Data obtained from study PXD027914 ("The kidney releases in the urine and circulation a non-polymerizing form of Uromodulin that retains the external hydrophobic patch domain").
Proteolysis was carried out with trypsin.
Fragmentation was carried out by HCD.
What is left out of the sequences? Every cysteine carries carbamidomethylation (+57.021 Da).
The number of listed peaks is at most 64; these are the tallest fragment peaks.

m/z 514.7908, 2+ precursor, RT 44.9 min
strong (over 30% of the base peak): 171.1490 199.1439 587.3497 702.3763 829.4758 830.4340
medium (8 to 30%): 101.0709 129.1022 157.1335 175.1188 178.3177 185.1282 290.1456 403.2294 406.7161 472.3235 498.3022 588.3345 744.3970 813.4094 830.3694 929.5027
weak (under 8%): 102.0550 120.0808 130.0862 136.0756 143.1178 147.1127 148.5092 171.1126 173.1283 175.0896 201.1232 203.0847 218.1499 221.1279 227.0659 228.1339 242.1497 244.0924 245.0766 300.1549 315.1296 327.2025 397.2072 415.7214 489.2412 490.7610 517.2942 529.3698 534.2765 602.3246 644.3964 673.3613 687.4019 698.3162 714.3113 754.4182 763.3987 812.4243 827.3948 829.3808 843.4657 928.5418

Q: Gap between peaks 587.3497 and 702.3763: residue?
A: Here the gap is 115.0266, a match for aspartate (D) with its residue mass of 115.0269.

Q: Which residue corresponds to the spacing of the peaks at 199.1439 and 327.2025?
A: Here the gap is 128.0586, a match for glutamine (Q) with its residue mass of 128.0586.

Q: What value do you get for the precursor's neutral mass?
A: Computed: 1027.567 Da. Method: (m/z − 1.00728) × 2.

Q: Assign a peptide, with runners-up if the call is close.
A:
  VVQDALLDR (99%)

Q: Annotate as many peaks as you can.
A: 101.0709 = Imm-Q; 157.1335 = internal AL-CO; 171.1490 = a2; 175.1188 = y1; 185.1282 = internal AL; 199.1439 = b2; 228.1339 = internal VQ; 244.0924 = internal QD; 290.1456 = y2; 300.1549 = internal DAL; 315.1296 = internal QDA; 327.2025 = b3; 403.2294 = y3; 406.7161 = y7-H2O²⁺; 415.7214 = y7²⁺; 498.3022 = y4-H2O; 587.3497 = y5; 702.3763 = y6; 812.4243 = y7-H2O; 813.4094 = y7-NH3; 830.4340 = y7; 929.5027 = y8

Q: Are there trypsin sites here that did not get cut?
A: Zero missed sites.

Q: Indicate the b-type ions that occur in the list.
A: b2 and b3.

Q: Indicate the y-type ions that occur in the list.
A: y1, y2, y3, y5, y6, y7 and y8.